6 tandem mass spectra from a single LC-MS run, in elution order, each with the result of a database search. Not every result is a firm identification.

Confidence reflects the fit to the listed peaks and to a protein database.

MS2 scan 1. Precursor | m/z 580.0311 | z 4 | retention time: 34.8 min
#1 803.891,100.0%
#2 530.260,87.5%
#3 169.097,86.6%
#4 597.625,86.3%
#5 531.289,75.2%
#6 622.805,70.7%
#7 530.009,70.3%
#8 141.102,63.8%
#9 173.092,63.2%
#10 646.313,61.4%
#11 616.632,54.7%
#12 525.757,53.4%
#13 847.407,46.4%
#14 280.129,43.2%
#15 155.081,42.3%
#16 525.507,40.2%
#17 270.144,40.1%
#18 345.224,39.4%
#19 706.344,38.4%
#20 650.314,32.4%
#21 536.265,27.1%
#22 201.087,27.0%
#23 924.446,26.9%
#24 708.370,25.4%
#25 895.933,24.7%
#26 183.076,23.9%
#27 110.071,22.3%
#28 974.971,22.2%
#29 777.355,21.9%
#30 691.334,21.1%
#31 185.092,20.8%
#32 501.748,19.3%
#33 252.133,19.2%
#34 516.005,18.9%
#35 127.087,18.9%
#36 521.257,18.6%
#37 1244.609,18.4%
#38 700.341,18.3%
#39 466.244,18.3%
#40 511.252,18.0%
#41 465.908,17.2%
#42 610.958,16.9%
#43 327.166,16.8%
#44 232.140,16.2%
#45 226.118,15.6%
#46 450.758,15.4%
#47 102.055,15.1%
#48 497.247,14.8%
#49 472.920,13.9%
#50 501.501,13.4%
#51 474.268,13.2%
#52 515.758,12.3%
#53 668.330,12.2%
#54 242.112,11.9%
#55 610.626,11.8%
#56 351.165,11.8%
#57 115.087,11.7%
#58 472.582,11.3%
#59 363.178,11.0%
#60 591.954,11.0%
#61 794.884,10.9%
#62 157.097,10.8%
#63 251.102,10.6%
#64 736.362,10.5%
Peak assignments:
ion	m/z
y3+ +GRL	345.224
y11+	1244.609
y11++	622.805
y12++ +H	691.334
y14++ +PQ	803.891
y14+++	536.265
y15++ +S	847.407
y16++ +P	895.933
y16+++	597.625
y17++ +G	924.446
y17+++	616.632
y18++ +T	974.971
y18+++	650.314
y20+++ +PA	706.344
y20++++	530.009
b2+ +EA	201.087
y14-H2O++	794.884
b2-H2O+	183.076
b3-H2O+	280.129
b4-H2O+	351.165
a1+	102.055
a2+	173.092
a3+	270.144
int. GPS	242.112
imm H	110.071
y20++++ M+1	530.260
Sequence: EAPATGPSPQHPQ(deam)KMDGELGRL [90%]
Modified residues: deamidation on Q13
Calculated mass: 2316.1168 Da
Protein's organism: Homo sapiens
Order not fixed by the main ion series: E1-A2, P3-A4, P9-Q10, P12-L19, G20-L22

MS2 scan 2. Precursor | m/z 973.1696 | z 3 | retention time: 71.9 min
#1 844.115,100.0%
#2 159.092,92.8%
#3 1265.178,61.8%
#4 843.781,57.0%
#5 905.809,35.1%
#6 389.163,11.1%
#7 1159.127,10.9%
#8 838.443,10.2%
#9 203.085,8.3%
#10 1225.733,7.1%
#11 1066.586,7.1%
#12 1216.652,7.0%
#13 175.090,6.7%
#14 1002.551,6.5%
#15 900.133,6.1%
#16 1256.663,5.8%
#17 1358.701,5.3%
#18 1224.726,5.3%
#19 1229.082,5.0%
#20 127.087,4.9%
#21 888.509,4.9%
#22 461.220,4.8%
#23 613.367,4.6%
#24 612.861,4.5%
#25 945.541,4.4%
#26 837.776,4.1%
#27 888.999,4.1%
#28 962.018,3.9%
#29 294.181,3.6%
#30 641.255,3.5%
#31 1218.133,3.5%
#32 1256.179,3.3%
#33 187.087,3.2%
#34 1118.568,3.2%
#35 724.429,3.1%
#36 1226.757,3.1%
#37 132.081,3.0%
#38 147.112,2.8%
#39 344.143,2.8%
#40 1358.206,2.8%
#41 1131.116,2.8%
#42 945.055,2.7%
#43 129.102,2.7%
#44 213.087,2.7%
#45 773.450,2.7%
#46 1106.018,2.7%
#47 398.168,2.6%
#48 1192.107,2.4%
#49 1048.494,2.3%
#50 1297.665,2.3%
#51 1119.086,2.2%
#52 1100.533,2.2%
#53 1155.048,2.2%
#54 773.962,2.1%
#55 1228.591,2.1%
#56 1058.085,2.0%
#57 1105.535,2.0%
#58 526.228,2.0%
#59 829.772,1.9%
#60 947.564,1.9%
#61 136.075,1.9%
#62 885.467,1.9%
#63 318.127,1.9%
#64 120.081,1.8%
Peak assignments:
ion	m/z
y14++	773.450
y16++ +TE	888.509
y17++ +I	945.055
y18++ +D	1002.551
y19++ +Q	1066.586
y21++ +GQ	1159.127
y22++ +D	1216.652
y23++ +P	1265.178
y23+++	843.781
y24++ +W	1358.206
y24+++	905.809
b2+ +AM	203.085
b3+ +W	389.163
y19-NH3++	1058.085
y23-H2O++	1256.179
y23-NH3++	1256.663
a2+	175.090
int. PD	213.087
int. MW	318.127
int. PDGQ	398.168
int. PDGQQ	526.228
int. PDGQQD	641.255
imm F	120.081
imm W	159.092
y23+++ M+1	844.115
y24++ M+1	1358.701
Sequence: AMWPDGQQDITEVTKRPLTAGTLFKN [90%]
Modified residues: none
Calculated mass: 2916.4804 Da
Protein's organism: Homo sapiens
Order not fixed by the main ion series: A1-M2, G6-Q7, T11-E12, V13-N26

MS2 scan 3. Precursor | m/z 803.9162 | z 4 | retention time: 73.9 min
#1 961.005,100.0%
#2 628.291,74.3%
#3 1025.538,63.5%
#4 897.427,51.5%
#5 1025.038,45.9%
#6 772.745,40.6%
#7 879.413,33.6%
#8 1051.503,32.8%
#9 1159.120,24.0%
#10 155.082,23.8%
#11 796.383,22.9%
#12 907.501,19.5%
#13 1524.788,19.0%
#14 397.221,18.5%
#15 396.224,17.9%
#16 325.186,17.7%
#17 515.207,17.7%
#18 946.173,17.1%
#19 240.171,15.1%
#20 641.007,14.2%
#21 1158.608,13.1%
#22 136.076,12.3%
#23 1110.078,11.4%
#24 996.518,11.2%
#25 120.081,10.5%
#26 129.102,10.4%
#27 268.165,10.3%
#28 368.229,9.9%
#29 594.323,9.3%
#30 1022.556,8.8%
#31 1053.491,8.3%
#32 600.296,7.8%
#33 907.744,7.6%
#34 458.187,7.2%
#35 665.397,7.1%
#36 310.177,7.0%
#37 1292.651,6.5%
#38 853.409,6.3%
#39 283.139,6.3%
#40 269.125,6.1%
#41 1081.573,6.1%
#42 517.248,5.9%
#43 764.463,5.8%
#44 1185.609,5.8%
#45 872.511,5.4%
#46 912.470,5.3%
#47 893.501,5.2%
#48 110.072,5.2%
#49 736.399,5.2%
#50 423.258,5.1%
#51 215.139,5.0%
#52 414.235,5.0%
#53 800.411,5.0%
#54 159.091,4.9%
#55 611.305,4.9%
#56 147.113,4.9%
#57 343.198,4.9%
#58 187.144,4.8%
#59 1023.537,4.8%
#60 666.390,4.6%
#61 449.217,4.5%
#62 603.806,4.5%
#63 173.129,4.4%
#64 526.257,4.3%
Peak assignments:
ion	m/z
y5+	665.397
y6+ +V	764.463
y7+ +E	893.501
y8+ +E	1022.556
y9+ +Y	1185.609
y12+ +PEL	1524.788
y15++ +GNK	912.470
y16++ +P	961.005
y16+++	641.007
y17++ +A	996.518
y18++ +G	1025.038
y19++ +I	1081.573
y20++ +G	1110.078
y21++ +P	1158.608
y21+++	772.745
b3+ +(ac)-MFH	458.187
b4+ +G	515.207
b5+ +I	628.291
b7+ +PA	796.383
b8+ +T	897.427
b8++	449.217
b10+ +PG	1051.503
b10++	526.257
b12++ +IG	611.305
b13+ +A	1292.651
b8-H2O+	879.413
b10-H2O++	517.248
a5+	600.296
int. PG	155.082
int. GIP	268.165
int. PGN	269.125
int. GAPG	283.139
int. PGIG	325.186
int. PGIGA	396.224
int. PGNK	397.221
imm H	110.072
imm F	120.081
imm Y	136.076
y18++ M+1	1025.538
Sequence: (ac)-MFHGIPATPGIGAPGNKPELYEEVKLYKN [99%]
Modified residues: acetylation on the N-terminus
Calculated mass: 3211.6376 Da
Protein's organism: Homo sapiens
Order not fixed by the main ion series: M1-H3, P6-A7, G15-K17, P18-L20, K25-N29

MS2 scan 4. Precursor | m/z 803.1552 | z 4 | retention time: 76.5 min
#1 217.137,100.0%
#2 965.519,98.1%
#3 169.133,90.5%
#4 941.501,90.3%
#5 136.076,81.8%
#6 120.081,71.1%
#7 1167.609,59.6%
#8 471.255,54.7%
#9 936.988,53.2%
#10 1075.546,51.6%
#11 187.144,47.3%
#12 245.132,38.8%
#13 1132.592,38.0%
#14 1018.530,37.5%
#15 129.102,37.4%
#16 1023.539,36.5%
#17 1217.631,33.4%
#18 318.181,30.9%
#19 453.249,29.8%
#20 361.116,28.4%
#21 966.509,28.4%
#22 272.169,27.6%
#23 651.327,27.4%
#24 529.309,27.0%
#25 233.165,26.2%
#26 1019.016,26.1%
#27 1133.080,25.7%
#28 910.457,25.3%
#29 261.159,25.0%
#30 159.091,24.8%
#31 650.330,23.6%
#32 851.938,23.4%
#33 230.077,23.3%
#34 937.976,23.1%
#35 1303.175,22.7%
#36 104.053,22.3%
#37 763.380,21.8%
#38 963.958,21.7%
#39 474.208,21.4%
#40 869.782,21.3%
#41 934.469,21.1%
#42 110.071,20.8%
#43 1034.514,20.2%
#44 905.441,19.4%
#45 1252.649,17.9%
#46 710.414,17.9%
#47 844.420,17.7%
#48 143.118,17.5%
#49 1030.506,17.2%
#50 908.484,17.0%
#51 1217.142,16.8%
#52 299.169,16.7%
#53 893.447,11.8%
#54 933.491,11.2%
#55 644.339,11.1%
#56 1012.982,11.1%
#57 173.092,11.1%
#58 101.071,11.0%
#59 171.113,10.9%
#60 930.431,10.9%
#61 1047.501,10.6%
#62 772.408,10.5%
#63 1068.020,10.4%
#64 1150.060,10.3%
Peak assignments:
ion	m/z
y12+++	471.255
y14++ +YK	851.938
y15++ +I	908.484
y16++ +G	936.988
y17++ +Y	1018.530
y18++ +N	1075.546
y20++ +AL	1167.609
y21++ +V	1217.142
y22++ +A	1252.649
y23++ +T	1303.175
b2+ +LM	245.132
b4+ +ND	474.208
b18-H2O++	1012.982
a2+	217.137
int. ALN	299.169
int. MND	361.116
imm M	104.053
imm Y	136.076
Sequence: LMNDMTAVALNYGIYKQ(deam)DLPSLDEKPRI [90%]
Modified residues: deamidation on Q17
Calculated mass: 3208.6148 Da
Protein's organism: Homo sapiens
Order not fixed by the main ion series: L1-M2, N3-D4, A9-L10, Y15-K16, Q17-I28

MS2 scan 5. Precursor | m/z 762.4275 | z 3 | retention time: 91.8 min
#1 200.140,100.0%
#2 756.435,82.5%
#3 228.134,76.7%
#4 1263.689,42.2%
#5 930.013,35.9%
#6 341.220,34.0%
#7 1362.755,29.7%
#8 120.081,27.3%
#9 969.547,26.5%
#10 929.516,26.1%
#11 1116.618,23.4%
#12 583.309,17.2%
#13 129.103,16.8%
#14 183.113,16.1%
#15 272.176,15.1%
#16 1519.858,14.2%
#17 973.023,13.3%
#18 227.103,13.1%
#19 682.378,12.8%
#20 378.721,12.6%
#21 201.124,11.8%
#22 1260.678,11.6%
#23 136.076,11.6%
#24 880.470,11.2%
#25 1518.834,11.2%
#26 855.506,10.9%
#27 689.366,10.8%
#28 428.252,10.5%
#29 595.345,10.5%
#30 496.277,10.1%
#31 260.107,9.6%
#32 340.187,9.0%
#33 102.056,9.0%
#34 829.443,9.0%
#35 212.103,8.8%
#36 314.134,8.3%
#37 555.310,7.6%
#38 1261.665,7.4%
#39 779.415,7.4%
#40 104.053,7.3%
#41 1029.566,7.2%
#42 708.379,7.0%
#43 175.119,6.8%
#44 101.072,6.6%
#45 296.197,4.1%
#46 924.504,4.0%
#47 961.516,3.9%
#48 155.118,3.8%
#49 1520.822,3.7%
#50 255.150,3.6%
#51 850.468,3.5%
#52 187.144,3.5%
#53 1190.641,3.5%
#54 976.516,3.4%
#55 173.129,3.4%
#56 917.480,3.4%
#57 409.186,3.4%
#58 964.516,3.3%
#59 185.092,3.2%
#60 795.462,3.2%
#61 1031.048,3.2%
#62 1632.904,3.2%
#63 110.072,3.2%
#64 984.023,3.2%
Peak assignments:
ion	m/z
y8+	969.547
y9+ +F	1116.618
y10+ +F	1263.689
y11+ +V	1362.755
y13+ +GV	1518.834
y16++ +PEL	929.516
y17++ +S	973.023
y18++ +I	1029.566
b2+ +NL	228.134
b3+ +I	341.220
b4+ +S	428.252
y17-NH3++	964.516
a2+	200.140
precursor-H2O+++	756.435
int. SP	185.092
imm F	120.081
y16++ M+1	930.013
Sequence: NLISPELGVVFFN(deam)VPEKLRL [90%]
Modified residues: deamidation on N13
Calculated mass: 2284.2831 Da
Protein's organism: Homo sapiens
Order not fixed by the main ion series: N1-L2, P5-L7, G8-V9, N13-L20

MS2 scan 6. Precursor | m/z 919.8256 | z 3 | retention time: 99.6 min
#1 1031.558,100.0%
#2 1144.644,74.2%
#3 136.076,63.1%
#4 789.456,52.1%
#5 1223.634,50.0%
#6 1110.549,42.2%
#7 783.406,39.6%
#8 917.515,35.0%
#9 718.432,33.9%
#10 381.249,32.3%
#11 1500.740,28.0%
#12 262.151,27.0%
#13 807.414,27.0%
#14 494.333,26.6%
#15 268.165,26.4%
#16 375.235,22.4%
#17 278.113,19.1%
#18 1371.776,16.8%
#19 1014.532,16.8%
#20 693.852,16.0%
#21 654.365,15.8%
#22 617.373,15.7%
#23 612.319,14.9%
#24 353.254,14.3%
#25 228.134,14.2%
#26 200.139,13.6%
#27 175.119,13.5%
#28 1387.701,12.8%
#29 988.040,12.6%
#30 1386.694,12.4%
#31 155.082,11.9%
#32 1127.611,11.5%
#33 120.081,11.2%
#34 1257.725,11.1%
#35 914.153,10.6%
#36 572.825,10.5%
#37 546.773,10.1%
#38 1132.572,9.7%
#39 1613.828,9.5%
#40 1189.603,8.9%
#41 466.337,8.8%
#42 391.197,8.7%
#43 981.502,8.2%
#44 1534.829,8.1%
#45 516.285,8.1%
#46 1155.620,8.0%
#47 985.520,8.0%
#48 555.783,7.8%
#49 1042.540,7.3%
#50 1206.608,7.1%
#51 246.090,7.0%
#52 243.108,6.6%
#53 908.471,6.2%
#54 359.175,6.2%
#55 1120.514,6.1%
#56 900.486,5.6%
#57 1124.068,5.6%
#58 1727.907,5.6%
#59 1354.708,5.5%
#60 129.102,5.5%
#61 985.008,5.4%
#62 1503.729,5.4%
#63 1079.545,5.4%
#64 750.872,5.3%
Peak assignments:
ion	m/z
y3+ +SRL	375.235
y17++	988.040
y19++ +C(cam)E	1132.572
b2+ +PG	155.082
b3+ +L	268.165
b4+ +L	381.249
b5+ +L	494.333
b6+ +C(cam)	654.365
b7+ +E	783.406
b9+ +PT	981.502
b10+ +E	1110.549
b11+ +L	1223.634
b12+ +Y	1386.694
b13+ +N	1500.740
b14+ +I	1613.828
y19-NH3++	1124.068
a4+	353.254
a5+	466.337
precursor-NH3+++	914.153
int. LYN	391.197
imm Y	136.076
b12+ M+1	1387.701
Sequence: PGLLLC(cam)EPTELYNILN(deam)QATKLSRL [50%] / PGLLLC(cam)EPTELYNILNQ(deam)ATKLSRL [35%]
Positional isomers that this scan does not fully resolve.
Protein's organism: Homo sapiens

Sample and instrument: Species of origin: Homo sapiens. Sample details: extract: K-GG peptide immunoprecipitation; dose: 10 mg protein input. How were the ions fragmented? By HCD.